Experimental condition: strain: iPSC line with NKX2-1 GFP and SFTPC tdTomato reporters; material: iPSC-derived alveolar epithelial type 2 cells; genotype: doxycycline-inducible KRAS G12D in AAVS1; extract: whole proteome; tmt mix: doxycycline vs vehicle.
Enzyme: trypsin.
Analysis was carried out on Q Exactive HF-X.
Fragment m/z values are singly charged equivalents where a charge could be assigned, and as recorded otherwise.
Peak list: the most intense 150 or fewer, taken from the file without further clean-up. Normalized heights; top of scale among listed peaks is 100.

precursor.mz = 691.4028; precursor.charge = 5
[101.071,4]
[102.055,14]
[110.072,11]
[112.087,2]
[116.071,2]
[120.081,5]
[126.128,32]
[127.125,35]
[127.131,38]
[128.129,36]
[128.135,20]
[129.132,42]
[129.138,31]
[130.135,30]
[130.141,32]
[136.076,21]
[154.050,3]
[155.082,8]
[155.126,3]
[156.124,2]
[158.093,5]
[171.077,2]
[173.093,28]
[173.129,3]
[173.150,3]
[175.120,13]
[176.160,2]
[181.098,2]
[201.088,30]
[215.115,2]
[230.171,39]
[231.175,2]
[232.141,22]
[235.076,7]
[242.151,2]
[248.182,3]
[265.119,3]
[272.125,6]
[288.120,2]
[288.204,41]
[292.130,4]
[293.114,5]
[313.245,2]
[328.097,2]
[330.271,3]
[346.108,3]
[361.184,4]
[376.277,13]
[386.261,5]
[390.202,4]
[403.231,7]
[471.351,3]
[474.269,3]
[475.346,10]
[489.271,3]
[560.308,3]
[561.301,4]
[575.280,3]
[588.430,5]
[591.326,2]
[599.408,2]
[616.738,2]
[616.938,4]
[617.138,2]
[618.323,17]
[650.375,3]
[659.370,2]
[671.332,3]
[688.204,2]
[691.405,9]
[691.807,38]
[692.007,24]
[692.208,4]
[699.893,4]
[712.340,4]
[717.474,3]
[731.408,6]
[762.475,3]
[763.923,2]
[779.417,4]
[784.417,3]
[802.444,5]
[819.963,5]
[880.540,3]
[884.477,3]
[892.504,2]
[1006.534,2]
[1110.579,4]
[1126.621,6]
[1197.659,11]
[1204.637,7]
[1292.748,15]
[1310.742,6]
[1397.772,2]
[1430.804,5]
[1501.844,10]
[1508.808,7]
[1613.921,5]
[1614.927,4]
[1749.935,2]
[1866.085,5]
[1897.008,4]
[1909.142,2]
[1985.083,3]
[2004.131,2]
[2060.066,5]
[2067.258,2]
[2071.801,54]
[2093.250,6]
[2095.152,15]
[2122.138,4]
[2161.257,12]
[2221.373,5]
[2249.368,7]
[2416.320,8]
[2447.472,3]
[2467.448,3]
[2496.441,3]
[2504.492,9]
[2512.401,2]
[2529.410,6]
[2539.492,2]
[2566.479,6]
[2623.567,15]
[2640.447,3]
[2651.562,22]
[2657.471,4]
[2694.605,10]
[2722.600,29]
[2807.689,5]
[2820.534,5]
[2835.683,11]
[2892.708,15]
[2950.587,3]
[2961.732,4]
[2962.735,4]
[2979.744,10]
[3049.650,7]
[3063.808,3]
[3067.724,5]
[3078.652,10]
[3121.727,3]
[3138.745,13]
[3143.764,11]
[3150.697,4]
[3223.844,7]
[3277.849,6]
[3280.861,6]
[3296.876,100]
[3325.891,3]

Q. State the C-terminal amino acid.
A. Arginine, i.e. R.

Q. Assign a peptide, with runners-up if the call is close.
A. [TMT6plex]-C[Carbamidomethyl]VAIFK[TMT6plex]DK[TMT6plex]QNK[TMT6plex]PTGFALGSIEGR
ID confidence: 99%

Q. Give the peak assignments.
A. [(129.13, "reporter ion"), (230.17, "whole tag"), (127.13, "reporter ion"), (128.13, "reporter ion"), (127.13, "reporter ion"), (126.13, "reporter ion"), (130.14, "reporter ion"), (129.14, "reporter ion"), (130.14, "reporter ion"), (2722.60, "b16"), (2651.56, "b15"), (232.14, "y2"), (128.14, "reporter ion"), (618.32, "y6"), (2623.57, "a15"), (1292.75, "b7"), (2892.71, "b18"), (102.06, "E immonium"), (175.12, "y1"), (2161.26, "y16"), (2835.68, "b17"), (2979.74, "b19"), (2694.61, "a16"), (2504.49, "b14"), (691.41, "precursor^5"), (1204.64, "y12"), (2249.37, "b11"), (731.41, "y7"), (120.08, "F immonium"), (158.09, "y1-NH3"), (802.44, "y8"), (2807.69, "a17"), (2221.37, "a11"), (2962.74, "b19-H2O 13C"), (101.07, "Q immonium"), (390.20, "b1"), (561.30, "y5"), (361.18, "y3"), (2961.73, "b19-H2O"), (3063.81, "y22"), (560.31, "b3"), (2447.47, "b13"), (474.27, "y4"), (880.54, "b9-H2O++"), (489.27, "b2"), (1006.53, "y10"), (215.12, "y2-NH3"), (231.18, "whole tag 13C"), (112.09, "R-NH3 immonium"), (242.15, "ALG internal"), (181.10, "y3++")]

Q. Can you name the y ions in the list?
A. y1, y2, y3, y4, y5, y6, y7, y8, y10, y12, y16 and y22.

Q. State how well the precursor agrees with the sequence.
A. theoretical_mz=691.4030; error=-0.3 ppm.

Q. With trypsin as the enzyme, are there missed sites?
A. The sequence shows 2: after K6 and K8.

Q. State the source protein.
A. mRNA export factor RAE1 (RAE1, P78406), residues 217 to 239.